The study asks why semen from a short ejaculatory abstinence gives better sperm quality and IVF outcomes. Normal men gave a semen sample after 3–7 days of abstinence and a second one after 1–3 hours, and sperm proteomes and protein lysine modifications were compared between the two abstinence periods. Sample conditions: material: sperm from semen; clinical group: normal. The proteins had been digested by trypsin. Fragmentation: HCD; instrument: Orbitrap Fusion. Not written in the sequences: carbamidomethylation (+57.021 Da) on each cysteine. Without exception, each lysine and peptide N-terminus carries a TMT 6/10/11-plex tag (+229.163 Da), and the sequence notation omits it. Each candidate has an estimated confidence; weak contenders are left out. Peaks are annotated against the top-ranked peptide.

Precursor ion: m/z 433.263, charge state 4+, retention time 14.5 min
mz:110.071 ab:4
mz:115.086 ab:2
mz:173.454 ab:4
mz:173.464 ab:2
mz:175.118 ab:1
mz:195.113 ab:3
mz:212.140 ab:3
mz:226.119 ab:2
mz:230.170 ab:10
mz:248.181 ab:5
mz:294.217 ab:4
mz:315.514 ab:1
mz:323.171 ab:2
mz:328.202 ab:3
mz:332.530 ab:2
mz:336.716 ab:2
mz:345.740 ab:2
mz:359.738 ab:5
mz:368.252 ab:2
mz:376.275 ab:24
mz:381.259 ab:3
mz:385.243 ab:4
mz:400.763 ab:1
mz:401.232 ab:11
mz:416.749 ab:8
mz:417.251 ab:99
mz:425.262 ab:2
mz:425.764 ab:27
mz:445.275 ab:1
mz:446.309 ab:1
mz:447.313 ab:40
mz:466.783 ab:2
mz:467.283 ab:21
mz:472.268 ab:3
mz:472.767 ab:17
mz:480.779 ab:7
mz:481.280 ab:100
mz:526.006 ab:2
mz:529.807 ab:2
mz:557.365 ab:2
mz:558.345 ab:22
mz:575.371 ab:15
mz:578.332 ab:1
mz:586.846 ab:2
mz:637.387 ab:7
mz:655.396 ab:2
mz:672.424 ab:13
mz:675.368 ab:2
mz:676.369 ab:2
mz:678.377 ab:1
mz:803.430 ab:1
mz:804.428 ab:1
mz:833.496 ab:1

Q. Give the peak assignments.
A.
376.275 → y1+
447.313 → y2+
575.371 → y3+
672.424 → y4+
336.716 → y4++
385.243 → y5++
294.217 → b1++
359.738 → b2++
833.496 → b3+
417.251 → b3++
481.280 → b4++
529.807 → b5++
578.332 → b6++
557.365 → y3-H2O+
558.345 → y3-NH3+
655.396 → y4-NH3+
328.202 → y4-NH3++
472.767 → b4-NH3++
195.113 → internal-PP
226.119 → internal-QP
323.171 → internal-QPP
230.170 → intact tag

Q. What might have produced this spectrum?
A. KMDQPPQAK
Estimated confidence: 99%
Also possible: -

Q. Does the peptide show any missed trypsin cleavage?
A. The peptide has 1, after K1.

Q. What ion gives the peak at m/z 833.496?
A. The annotation at m/z 833.496 is b3+, which stands for the first 3 residues (KMD), charge 1+.

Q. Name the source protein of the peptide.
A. Heat shock 70 kDa protein 4 (HSPA4, P34932), residues 560 to 568.

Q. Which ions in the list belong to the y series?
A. y1, y2, y3, y4 and y5.